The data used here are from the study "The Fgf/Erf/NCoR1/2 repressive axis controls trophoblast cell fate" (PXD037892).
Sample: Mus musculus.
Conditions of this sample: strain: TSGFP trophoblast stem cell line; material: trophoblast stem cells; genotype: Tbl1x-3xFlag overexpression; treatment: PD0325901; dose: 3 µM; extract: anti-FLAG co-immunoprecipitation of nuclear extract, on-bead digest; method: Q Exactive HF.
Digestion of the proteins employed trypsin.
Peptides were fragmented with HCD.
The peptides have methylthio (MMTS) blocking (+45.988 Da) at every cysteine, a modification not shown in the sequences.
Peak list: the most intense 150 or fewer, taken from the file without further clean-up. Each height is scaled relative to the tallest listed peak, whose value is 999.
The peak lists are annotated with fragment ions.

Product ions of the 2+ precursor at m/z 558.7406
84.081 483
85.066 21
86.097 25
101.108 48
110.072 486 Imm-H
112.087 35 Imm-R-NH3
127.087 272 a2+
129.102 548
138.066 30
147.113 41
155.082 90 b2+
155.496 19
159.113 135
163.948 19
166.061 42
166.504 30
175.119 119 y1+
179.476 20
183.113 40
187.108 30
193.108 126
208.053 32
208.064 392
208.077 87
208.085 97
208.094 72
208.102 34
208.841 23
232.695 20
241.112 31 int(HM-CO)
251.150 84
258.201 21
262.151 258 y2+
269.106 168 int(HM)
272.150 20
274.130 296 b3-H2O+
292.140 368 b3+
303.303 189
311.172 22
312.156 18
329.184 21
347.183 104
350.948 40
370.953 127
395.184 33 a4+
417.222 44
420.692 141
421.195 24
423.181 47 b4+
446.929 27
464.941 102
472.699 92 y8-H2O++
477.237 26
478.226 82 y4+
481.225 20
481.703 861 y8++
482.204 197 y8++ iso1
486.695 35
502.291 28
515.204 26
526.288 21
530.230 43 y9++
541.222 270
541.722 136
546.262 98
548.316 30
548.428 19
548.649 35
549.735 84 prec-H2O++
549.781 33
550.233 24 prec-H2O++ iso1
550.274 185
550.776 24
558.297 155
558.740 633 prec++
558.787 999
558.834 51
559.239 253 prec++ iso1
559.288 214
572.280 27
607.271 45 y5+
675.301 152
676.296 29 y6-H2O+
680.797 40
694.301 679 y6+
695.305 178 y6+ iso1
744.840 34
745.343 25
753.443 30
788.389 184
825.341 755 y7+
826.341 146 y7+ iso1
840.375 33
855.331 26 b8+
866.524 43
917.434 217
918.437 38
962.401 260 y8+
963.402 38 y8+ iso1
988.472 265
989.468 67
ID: GPHMSESESR, 0.99
Mods: none
Formula: C43H69N15O18S
Monoisotopic mass: 1115.4666 Da
Explained intensity: 49%
Bonds covered: 8 of 9
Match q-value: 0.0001
Source protein: Transcription termination factor 2 (Ttf2, Q5NC05)
Species: Mus musculus
Measured neutral mass: 1115.467 Da
Looks chimeric with: KAELEENQR/2 at m/z 558.79, with b3+ 329.18, y3+ 417.22, y4+ 546.26, y5+ 675.30, y6+ 788.39, y7+ 917.43, y8+ 988.47